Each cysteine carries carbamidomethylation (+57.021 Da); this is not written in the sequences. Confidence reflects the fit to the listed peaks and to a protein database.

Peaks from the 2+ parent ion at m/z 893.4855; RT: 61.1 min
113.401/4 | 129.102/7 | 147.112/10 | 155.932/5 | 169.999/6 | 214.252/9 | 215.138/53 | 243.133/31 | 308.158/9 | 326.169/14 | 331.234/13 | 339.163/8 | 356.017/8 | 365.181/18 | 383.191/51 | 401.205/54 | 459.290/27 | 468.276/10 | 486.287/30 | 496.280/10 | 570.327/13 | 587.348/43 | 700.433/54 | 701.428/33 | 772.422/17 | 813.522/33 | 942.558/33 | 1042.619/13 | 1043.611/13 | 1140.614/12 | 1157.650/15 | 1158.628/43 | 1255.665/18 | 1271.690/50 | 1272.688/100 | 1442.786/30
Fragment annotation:
m/z 147.112: y_1 +K
m/z 331.234: y_3 +AL
m/z 459.290: y_4 +Q
m/z 587.348: y_5 +Q
m/z 700.433: y_6 +L
m/z 813.522: y_7 +I
m/z 942.558: y_8 +Q(deam)
m/z 1043.611: y_9 +T
m/z 1158.628: y_10 +D
m/z 1272.688: y_11 +N
m/z 1442.786: y_13 +GI
m/z 772.422: y_14++ +T
m/z 243.133: b_2 +EI
m/z 401.205: b_4 +TG
m/z 129.102: y_1-H2O
m/z 570.327: y_5-NH3
m/z 1140.614: y_10-H2O
m/z 1255.665: y_11-NH3
m/z 326.169: b_3-H2O
m/z 383.191: b_4-H2O
m/z 496.280: b_5-H2O
m/z 215.138: a_2
Likeliest peptide: EITGINDTQ(deam)ILQQALK (strong, 95%)
Mods: deamidation on Q9 | Calculated mass: 1784.9520 Da | Bonds covered: 13 of 15 | Observed mass: 1784.956 Da | Residues whose order the peaks leave open: E1-I2, A14-L15

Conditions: Species: Homo sapiens. The peptides result from digestion with trypsin. The peptide ions were fragmented by HCD.